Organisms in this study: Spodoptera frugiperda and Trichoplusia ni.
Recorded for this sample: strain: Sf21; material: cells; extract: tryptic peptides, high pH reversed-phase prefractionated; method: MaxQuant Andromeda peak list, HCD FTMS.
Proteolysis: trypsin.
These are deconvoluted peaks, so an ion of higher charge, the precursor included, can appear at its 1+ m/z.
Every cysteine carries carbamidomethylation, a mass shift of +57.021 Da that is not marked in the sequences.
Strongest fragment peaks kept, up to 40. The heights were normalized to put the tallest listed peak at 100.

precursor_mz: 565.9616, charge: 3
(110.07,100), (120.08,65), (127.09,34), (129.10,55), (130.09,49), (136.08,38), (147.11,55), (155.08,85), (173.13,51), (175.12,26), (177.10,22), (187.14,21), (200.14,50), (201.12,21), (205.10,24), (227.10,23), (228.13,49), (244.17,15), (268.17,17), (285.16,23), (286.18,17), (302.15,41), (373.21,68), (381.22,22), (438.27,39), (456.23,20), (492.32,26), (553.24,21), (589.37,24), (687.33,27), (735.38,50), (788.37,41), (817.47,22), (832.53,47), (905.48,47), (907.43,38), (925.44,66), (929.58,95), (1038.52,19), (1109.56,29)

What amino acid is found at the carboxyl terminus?
K, that is, lysine.

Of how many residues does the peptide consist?
Residues: 16.

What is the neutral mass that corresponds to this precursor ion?
Mass (neutral) 1694.863 Da, computed as (m/z − 1.00728) × 3.

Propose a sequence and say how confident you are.
#1 PGFATIAIHTGQEPEK (99%)

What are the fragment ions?
imm. H at 110.07; b2 at 155.08; y3 at 373.21; y8 at 925.44; imm. F at 120.08; y1 at 147.11; y1-H2O at 129.10; y1-NH3 at 130.09; y7 at 788.37; b3 at 302.15; y8-H2O at 907.43; a2 at 127.09; y10 at 1109.56; y6 at 687.33; GF internal at 205.10; EP internal at 227.10; GF-CO internal at 177.10; b5-H2O at 456.23; y9 at 1038.52; ATI internal at 286.18; ATI-H2O internal at 268.17

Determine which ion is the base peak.
The signal at m/z 110.07 is annotated imm. H: the immonium ion of histidine.

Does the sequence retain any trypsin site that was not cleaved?
None present.